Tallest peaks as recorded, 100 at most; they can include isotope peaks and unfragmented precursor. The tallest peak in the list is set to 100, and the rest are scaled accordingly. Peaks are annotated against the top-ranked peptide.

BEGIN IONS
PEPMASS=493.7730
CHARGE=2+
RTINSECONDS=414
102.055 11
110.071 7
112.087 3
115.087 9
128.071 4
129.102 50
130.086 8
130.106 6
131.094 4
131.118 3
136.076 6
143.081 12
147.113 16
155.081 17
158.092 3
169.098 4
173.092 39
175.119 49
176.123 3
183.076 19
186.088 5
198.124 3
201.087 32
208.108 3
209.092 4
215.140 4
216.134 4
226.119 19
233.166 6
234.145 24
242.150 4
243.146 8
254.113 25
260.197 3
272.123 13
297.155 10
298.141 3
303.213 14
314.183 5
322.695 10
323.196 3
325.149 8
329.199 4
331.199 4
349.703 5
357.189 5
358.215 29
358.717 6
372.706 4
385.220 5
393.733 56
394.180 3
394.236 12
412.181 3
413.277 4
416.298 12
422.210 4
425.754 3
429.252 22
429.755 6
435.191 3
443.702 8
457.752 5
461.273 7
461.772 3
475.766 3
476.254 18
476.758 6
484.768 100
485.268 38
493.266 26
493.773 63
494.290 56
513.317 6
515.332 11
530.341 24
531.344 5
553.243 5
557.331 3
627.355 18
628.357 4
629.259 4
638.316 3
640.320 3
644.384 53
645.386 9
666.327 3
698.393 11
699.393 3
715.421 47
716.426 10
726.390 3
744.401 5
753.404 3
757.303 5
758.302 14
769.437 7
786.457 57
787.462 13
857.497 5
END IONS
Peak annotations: 175.119 y1 +R; 303.213 y2 +K; 416.298 y3 +L; 530.341 y4 +N; 644.384 y5 +N; 322.695 y5^2; 715.421 y6 +A; 358.215 y6^2; 786.457 y7 +A; 393.733 y7^2; 857.497 y8 +A; 429.252 y8^2; 201.087 b2 +EA; 272.123 b3 +A; 158.092 y1-NH3; 513.317 y4-NH3; 627.355 y5-NH3; 314.183 y5-NH3^2; 698.393 y6-NH3; 349.703 y6-NH3^2; 769.437 y7-NH3; 385.220 y7-NH3^2; 183.076 b2-H2O; 254.113 b3-H2O; 325.149 b4-H2O; 666.327 b7-H2O; 102.055 a1; 173.092 a2; 484.768 prec-H2O^2; 493.773 prec^2; 115.087 AA-CO internal; 143.081 AA internal; 186.088 AN internal; 112.087 imm. R-NH3; 176.123 y1 isotope; 323.196 y5^2 isotope; 358.717 y6^2 isotope; 394.236 y7^2 isotope; 429.755 y8^2 isotope; 485.268 prec-H2O^2 isotope; 531.344 y4 isotope; 628.357 y5-NH3 isotope; 645.386 y5 isotope; 699.393 y6-NH3 isotope; 716.426 y6 isotope; 787.462 y7 isotope
Peptide matches:
#1 EAAANNLKR: very strong, 99%
Modified residues: none
Monoisotopic mass: 985.5305 Da
Error: +1.0 ppm
Intensity explained: 67%
Backbone bonds with an ion: 8 of 8
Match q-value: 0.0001
Precursor neutral mass: 985.531 Da
Residues the ladder does not order: none

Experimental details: Taxonomy: Marchantia polymorpha. Recorded for this sample: run type: fraction series; material: thallus with rhizoids; pooled conditions: Tak-1, Tak-2, Mpfer-1, Mpmri-1; extract: strong cation exchange fractionation; fraction: SCX fraction 8. The sample was digested using trypsin. Instrument = Q Exactive Plus; fragmentation = HCD.